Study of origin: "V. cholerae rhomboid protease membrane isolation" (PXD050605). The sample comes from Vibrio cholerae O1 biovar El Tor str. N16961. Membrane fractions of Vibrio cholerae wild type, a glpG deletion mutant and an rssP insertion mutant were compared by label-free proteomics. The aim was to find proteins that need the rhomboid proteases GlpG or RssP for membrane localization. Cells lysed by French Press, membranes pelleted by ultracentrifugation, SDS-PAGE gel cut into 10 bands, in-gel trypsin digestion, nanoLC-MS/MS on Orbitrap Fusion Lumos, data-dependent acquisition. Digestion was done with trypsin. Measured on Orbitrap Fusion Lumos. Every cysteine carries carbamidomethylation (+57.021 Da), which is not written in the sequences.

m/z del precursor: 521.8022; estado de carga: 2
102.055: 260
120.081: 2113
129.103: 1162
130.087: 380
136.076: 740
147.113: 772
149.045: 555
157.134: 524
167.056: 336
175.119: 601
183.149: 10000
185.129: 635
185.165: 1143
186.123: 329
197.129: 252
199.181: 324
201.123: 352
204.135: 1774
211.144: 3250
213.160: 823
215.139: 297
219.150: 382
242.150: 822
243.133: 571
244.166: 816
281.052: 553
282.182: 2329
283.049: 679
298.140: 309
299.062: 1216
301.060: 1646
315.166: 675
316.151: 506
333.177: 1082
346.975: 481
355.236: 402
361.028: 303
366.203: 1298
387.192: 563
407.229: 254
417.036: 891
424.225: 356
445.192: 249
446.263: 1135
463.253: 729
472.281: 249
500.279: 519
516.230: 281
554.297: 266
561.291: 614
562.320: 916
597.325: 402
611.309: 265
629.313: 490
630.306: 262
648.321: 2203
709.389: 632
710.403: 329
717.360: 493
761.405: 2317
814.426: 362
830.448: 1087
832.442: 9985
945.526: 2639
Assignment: VLLYFYPK, 90%
PTMs: none
Elemental formula: C55H79N9O11
Share of listed intensity explained: 15%
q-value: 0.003
Protein match: thioredoxin-dependent peroxiredoxin (VC_2160, Q9KQ44)
Organism: Vibrio cholerae
Order taken from the database: V1-L2
Assignments:
| m/z | ion |
|---|---|
| 120.081 | imm(F) |
| 129.103 | y1-H2O |
| 130.087 | y1-NH3 |
| 136.076 | imm(Y) |
| 147.113 | y1 |
| 185.165 | a2 |
| 213.160 | b2 |
| 244.166 | y2 |
| 407.229 | y3 |
| 554.297 | y4 |
| 717.360 | y5 |
| 830.448 | y6 |